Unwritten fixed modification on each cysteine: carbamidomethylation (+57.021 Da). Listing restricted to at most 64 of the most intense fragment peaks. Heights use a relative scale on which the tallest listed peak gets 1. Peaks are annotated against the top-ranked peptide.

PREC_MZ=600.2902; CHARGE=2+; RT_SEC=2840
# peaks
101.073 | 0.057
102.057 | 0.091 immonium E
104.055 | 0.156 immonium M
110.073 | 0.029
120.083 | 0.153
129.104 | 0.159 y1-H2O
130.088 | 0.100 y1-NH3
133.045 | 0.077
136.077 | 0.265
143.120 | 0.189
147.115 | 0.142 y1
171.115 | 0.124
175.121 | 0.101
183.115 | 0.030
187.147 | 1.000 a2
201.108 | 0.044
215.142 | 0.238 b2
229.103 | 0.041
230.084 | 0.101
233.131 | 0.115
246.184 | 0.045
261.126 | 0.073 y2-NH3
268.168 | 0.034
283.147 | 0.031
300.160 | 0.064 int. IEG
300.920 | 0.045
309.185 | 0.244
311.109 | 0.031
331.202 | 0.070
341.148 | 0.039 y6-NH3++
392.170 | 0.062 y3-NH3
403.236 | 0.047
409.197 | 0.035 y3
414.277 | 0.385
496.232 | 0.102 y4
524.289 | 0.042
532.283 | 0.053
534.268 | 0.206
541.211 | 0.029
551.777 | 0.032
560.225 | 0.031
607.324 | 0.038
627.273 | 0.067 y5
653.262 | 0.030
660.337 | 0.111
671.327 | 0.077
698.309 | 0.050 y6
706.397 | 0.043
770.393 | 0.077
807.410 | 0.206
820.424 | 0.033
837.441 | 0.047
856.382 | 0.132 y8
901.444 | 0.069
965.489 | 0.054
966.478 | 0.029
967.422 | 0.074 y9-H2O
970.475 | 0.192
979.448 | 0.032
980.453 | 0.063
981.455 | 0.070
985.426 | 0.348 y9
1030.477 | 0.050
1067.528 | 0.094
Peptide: TIEGTAMSMMK (90%)
Mods: none
Elemental formula: C48H86N12O17S3
Theoretical neutral mass: 1198.5396 Da
Precursor error: +21.9 ppm
Cleavages seen: 7 of 10
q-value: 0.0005
Neutral mass: 1198.566 Da
Stretches of unproven order: T1-I2, G4-T5
Another precursor seems to contribute: MPYFQEIDR, 2+, precursor 599.79. Ions: y1 175.121, b2 229.103, y3 403.236, y5 660.337, y6 807.410, y7 970.475, y8 1067.528

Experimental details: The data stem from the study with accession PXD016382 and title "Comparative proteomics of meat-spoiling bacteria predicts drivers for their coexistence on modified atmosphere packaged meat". Experimental condition: material: bacterial cells; medium: meat simulation medium; time: exponential growth phase. Protease: trypsin. These are HCD spectra acquired on Q Exactive HF-X.